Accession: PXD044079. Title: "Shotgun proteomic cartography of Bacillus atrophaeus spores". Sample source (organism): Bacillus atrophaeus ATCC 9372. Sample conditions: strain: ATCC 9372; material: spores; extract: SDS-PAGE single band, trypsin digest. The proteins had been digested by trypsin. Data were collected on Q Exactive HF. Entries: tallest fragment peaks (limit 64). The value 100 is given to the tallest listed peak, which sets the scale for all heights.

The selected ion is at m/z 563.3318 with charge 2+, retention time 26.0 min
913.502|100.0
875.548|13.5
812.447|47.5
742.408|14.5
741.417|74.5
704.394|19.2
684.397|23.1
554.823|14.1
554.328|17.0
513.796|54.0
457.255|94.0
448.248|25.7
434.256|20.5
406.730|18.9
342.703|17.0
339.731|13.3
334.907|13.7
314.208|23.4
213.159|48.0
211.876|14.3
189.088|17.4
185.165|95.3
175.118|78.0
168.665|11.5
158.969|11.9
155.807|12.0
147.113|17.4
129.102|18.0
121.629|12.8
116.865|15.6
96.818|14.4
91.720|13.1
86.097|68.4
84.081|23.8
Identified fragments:
y1: 175.118
y3: 434.256
y5: 684.397
y5(2+): 342.703
y6: 741.417
y7: 812.447
y7(2+): 406.730
y8: 913.502
y8(2+): 457.255
y9(2+): 513.796
b2: 213.159
b3: 314.208
y8-18(2+): 448.248
a2: 185.165
precursor-18(2+): 554.328
precursor-17(2+): 554.823
imm. K-17: 84.081
imm. L/I: 86.097
Putative peptide: VLTAGHIMKR (0.99)
Elemental formula: C49H88N16O12S
Calculated mass: 1124.6488 Da
Precursor mass error: +0.2 ppm
Explained intensity: 78%
Bonds covered: 7 of 9
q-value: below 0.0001
Protein match: Quaternary amine transport ATP-binding protein (BATR1942_20135, A0ABM5M468)
Protein's organism: Bacillus atrophaeus
Measured neutral mass: 1124.649 Da
Residues the ladder does not order: H6-I7, M8-K9